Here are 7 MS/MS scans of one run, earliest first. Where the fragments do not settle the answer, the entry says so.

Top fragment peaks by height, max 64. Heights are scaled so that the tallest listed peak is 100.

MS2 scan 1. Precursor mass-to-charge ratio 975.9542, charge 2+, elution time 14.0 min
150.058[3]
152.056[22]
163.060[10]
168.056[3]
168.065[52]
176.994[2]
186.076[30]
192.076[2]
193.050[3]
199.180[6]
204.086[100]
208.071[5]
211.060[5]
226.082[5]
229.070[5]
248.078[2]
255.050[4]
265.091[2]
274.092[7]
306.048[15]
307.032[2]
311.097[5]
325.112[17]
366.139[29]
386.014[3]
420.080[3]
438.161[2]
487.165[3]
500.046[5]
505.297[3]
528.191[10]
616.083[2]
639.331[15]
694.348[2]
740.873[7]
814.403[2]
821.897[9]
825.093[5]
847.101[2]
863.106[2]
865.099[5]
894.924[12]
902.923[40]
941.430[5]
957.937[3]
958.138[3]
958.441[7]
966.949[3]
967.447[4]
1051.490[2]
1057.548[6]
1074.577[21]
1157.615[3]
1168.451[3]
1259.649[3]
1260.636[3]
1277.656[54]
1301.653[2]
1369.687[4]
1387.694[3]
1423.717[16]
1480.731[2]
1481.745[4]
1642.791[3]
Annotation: no ion series assigned
Leading candidate: no confident match
Neutral mass: 1949.894 Da

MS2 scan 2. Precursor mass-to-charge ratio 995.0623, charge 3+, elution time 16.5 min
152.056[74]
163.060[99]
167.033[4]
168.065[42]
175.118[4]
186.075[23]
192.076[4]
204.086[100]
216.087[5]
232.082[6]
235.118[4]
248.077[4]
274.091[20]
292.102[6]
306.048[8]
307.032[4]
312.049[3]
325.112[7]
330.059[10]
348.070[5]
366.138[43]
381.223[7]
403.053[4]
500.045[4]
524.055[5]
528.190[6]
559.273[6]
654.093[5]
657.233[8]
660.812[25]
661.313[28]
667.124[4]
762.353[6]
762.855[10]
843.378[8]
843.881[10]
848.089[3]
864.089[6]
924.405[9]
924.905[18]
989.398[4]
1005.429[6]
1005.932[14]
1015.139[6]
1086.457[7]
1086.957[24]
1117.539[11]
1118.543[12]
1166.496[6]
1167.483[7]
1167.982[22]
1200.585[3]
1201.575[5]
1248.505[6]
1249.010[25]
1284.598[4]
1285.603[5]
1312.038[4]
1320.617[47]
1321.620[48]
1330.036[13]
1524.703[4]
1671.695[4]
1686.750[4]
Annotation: no ion series assigned
Leading candidate: none found
Neutral mass: 2982.165 Da

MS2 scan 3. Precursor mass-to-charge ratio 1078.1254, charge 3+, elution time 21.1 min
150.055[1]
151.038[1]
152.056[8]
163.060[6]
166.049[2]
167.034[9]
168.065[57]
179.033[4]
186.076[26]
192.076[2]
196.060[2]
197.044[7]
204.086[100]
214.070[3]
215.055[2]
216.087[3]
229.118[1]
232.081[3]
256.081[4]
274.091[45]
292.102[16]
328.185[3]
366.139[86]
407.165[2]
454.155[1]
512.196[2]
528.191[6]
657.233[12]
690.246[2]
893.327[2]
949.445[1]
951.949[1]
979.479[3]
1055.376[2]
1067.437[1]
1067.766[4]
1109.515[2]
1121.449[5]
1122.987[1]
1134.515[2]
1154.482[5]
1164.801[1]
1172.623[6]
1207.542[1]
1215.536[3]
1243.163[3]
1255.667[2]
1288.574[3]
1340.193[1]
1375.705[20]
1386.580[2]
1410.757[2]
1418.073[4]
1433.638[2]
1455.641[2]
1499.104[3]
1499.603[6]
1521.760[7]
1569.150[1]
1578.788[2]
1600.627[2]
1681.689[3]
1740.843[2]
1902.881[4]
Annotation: 229.118: b2 +DL; 328.185: b3 +V; 168.065: oxonium HexNAc-2H2O; 186.076: oxonium HexNAc-H2O; 204.086: oxonium HexNAc; 274.091: oxonium NeuAc-H2O; 292.102: oxonium NeuAc; 366.139: oxonium HexHexNAc; 512.196: oxonium HexHexNAcFuc; 528.191: oxonium Hex2HexNAc; 657.233: oxonium HexHexNAcNeuAc; 951.949: Y4^2+; 1172.623: Y0; 1375.705: Y1; 1521.760: Y1+Fuc; 1578.788: Y2; 1740.843: Y3; 1902.881: Y4
Leading candidate: DLVVQQAGTN[Glycan:HexNAc4Hex5Fuc1NeuAc1]K
Assignment confidence: probable, 90%
Modified residues: an N-glycan of composition HexNAc4Hex5Fuc1NeuAc1 on N10
Precursor mass error: -0.1 ppm
Neutral mass: 3231.354 Da
Residues whose order the peaks leave open: D1-L2, V4-K11

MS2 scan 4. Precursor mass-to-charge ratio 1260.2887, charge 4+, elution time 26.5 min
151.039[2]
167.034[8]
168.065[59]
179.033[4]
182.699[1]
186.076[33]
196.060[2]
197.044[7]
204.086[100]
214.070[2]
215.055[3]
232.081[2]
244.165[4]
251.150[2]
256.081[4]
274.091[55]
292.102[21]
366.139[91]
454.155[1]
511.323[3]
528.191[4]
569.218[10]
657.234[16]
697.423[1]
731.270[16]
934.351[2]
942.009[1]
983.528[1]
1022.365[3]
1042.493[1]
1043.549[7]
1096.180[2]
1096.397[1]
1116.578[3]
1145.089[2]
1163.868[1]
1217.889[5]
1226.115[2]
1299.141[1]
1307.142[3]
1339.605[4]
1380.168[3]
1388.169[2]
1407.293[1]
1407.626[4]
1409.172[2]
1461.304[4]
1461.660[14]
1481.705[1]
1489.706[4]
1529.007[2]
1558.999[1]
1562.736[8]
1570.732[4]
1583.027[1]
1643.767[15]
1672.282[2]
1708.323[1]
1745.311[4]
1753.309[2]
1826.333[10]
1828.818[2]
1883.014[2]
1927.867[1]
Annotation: 244.165: y2 +PK; 511.323: y5 +GPL; 697.423: y7 +SV; 251.150: b2 +LH; 168.065: oxonium HexNAc-2H2O; 186.076: oxonium HexNAc-H2O; 204.086: oxonium HexNAc; 274.091: oxonium NeuAc-H2O; 292.102: oxonium NeuAc; 366.139: oxonium HexHexNAc; 528.191: oxonium Hex2HexNAc; 657.234: oxonium HexHexNAcNeuAc; 942.009: Y0^2+; 1043.549: Y1^2+; 1116.578: Y1+Fuc^2+; 1145.089: Y2^2+; 1226.115: Y3^2+; 1307.142: Y4^2+; 1388.169: Y5^2+; 1883.014: Y0
Leading candidate: LHINHNNLTESVGPLPK plus an N-glycan near 3155 Da; its composition is open
Assignment confidence: probable, 90%
Neutral mass: 5037.126 Da

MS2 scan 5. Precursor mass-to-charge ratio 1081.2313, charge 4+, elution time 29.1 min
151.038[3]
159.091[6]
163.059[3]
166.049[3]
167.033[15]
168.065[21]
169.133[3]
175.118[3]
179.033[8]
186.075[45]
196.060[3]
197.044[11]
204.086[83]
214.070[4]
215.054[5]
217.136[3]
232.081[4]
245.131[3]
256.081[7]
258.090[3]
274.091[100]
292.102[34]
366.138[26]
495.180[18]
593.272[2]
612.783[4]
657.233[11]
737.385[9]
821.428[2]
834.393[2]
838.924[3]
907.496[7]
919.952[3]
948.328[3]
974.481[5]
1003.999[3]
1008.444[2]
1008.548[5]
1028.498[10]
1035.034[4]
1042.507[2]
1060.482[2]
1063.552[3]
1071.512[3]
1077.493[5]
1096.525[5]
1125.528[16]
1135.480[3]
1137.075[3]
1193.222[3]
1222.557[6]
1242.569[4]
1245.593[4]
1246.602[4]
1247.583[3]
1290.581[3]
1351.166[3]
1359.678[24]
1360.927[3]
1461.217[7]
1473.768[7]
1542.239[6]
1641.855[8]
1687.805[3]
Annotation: no ion series assigned
Leading candidate: no reliable match
Neutral mass: 4320.896 Da

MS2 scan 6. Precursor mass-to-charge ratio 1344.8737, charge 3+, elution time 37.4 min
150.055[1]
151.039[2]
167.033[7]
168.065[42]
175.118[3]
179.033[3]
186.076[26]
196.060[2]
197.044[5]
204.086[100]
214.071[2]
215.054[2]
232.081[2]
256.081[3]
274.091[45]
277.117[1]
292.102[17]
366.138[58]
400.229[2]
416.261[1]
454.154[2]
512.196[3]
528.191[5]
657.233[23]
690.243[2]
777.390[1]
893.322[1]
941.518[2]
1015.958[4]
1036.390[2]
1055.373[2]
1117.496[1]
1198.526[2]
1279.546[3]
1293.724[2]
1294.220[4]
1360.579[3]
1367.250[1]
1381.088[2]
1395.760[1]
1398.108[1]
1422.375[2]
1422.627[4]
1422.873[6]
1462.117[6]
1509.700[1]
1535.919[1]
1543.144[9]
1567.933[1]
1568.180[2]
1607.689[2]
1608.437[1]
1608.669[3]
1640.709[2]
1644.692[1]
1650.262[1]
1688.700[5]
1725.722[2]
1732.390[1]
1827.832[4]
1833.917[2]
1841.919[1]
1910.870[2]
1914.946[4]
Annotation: 175.118: y1 +R; 416.261: y3 +QI; 777.390: y6 +MTE; 168.065: oxonium HexNAc-2H2O; 186.076: oxonium HexNAc-H2O; 204.086: oxonium HexNAc; 274.091: oxonium NeuAc-H2O; 292.102: oxonium NeuAc; 366.138: oxonium HexHexNAc; 528.191: oxonium Hex2HexNAc; 657.233: oxonium HexHexNAcNeuAc; 1015.958: Y1^2+; 1117.496: Y2^2+; 1198.526: Y3^2+; 1279.546: Y4^2+; 1360.579: Y5^2+; 1827.832: Y0
Leading candidate: GTFTDC[Carbamidomethyl]ALANMTEQIR with an N-glycan of about 2205 Da, composition not settled
Assignment confidence: probable, 90%
Neutral mass: 4031.599 Da

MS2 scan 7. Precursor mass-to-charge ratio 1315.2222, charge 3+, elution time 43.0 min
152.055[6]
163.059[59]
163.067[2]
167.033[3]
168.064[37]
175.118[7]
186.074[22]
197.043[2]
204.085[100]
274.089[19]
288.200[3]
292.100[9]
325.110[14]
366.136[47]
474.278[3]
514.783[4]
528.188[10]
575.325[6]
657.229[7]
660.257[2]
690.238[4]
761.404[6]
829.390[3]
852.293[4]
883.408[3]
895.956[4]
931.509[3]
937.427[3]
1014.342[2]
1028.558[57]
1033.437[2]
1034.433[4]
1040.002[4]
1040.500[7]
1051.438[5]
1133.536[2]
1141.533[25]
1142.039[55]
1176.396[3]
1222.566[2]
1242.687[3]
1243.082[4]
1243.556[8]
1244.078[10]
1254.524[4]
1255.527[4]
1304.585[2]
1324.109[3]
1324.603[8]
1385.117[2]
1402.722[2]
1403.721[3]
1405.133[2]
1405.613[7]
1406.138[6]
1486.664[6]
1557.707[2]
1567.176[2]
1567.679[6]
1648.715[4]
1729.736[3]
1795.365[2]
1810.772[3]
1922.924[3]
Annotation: 175.118: y1 +R; 288.200: y2 +L; 474.278: y3 +W; 575.325: y4 +T; 761.404: y5 +W; 931.509: y7 +GL; 1028.558: y8 +P; 514.783: y8^2+; 1242.687: y10 +TI; 1402.722: y11 +C[Carbamidomethyl]; 1051.438: b10; 660.257: b7-NH3; 1033.437: b10-H2O; 1486.664: b14-H2O; 168.064: oxonium HexNAc-2H2O; 186.074: oxonium HexNAc-H2O; 204.085: oxonium HexNAc; 366.136: oxonium HexHexNAc; 528.188: oxonium Hex2HexNAc; 1040.002: Y0^2+; 1141.533: Y1^2+; 1243.082: Y2^2+; 1324.109: Y3^2+; 1405.133: Y4^2+; 1040.500: Y0^2+ iso1; 1142.039: Y1^2+ iso1; 1324.603: Y3^2+ iso1; 1403.721: y11 iso1
Leading candidate: TGYSGPNC[Carbamidomethyl]TIPGLWTWLR, glycosylated (about 1865 Da of glycan, composition uncertain)
Assignment confidence: probable, 90%
Neutral mass: 3942.645 Da

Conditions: Peptides were produced with trypsin as the protease. The data were collected using HCD fragmentation.